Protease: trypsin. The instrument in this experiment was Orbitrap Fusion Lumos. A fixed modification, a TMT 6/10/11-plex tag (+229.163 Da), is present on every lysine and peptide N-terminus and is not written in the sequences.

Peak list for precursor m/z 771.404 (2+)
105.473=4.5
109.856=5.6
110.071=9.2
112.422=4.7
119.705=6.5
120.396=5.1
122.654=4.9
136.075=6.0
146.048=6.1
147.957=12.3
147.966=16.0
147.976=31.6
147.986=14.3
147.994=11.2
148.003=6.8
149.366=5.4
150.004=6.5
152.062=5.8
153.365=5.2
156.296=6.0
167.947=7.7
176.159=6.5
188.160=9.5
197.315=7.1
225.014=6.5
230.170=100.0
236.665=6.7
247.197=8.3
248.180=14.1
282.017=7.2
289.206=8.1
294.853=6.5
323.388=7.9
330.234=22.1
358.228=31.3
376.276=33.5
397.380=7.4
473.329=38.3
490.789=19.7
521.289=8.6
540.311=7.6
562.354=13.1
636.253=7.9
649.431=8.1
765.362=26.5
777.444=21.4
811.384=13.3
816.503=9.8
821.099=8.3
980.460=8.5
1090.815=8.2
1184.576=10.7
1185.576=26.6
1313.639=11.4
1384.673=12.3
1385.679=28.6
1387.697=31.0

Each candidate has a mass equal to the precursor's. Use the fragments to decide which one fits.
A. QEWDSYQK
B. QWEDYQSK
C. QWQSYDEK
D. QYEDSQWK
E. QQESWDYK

D = QYEDSQWK. b and y ions matched to peaks: 3 for A, 3 for B, 3 for C, 8 for D and 3 for E.

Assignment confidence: 98%
Peak labels: y1 +K 376.276; y2 +W 562.354; y4 +SQ 777.444; y7 +YED 1184.576; b1 +Q 358.228; b2 +Y 521.289; b4 +ED 765.362; b6 +SQ 980.460; a1 330.234; Y immonium 136.075; tag ion 230.170